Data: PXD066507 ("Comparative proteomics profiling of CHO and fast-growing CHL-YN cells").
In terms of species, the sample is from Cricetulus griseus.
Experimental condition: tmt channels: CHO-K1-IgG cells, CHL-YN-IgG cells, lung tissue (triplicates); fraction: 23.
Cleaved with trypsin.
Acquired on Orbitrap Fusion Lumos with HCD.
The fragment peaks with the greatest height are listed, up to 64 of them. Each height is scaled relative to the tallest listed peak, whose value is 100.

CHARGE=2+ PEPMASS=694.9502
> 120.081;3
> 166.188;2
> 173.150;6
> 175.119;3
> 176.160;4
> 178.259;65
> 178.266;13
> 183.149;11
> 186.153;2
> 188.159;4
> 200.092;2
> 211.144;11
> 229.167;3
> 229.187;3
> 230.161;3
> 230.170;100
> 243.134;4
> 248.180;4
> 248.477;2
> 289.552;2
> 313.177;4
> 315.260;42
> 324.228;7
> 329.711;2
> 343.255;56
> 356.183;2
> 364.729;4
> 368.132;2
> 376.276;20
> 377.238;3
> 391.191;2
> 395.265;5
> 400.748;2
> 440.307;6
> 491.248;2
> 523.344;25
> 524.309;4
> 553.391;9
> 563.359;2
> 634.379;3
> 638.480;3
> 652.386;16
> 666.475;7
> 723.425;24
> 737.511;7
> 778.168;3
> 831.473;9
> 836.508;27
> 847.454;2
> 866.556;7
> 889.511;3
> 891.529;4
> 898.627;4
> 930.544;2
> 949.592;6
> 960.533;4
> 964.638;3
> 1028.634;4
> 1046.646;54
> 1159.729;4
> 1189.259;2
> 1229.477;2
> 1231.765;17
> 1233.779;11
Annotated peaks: 376.276 (y1 +K[+229.1629]) | 523.344 (y2 +F) | 652.386 (y3 +E) | 723.425 (y4 +A) | 836.508 (y5 +L) | 949.592 (y6 +I) | 1046.646 (y7 +P) | 343.255 (b1 +[+229.1629]-L) | 440.307 (b2 +P) | 553.391 (b3 +I) | 666.475 (b4 +L) | 737.511 (b5 +A) | 866.556 (b6 +E) | 634.379 (y3-H2O) | 1028.634 (y7-H2O) | 315.260 (a1) | 638.480 (a4) | 183.149 (int PI-CO) | 211.144 (int PI) | 324.228 (int PIL) | 395.265 (int PILA) | 524.309 (int PILAE) | 120.081 (immonium F) | 230.170 (tag ion)
Peptide matches:
1) [+229.1629]-LPILAEFK[+229.1629], probability 99%
Calculated monoisotopic mass: 1387.8845 Da | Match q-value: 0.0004 | Measured neutral mass: 1387.886 Da